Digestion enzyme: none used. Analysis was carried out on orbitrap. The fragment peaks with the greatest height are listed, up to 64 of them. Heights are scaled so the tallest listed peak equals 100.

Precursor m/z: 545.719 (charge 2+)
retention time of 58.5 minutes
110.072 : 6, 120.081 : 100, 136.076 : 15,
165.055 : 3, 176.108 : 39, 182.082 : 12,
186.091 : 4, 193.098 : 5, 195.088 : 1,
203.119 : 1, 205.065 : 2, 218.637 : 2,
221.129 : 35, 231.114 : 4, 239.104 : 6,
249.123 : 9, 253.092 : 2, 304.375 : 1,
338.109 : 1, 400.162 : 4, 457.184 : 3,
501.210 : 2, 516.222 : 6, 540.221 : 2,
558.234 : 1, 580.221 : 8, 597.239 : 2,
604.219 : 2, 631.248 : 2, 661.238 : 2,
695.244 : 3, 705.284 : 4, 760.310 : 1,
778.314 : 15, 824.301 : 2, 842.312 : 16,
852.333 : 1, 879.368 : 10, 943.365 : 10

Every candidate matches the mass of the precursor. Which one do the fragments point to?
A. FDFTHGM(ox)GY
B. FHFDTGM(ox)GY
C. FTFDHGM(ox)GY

It's C: FTFDHGM(ox)GY. The matched b and y ions number 5 for A, 4 for B and 8 for C.

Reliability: confident
Fragment assignments:
y1: 182.082
y2: 239.104
y5: 580.221
y6: 695.244
y7: 842.312
y8: 943.365
b2: 249.123
b7: 852.333
y5-CH4SO: 516.222
y6-CH4SO: 631.248
y7-CH4SO: 778.314
y7-H2O: 824.301
y8-CH4SO: 879.368
b2-H2O: 231.114
a2: 221.129
HG internal: 195.088
GM(ox) internal: 205.065
DH internal: 253.092
FDH internal: 400.162
FDHG internal: 457.184
TFDH internal: 501.210
H immonium: 110.072
F immonium: 120.081
Y immonium: 136.076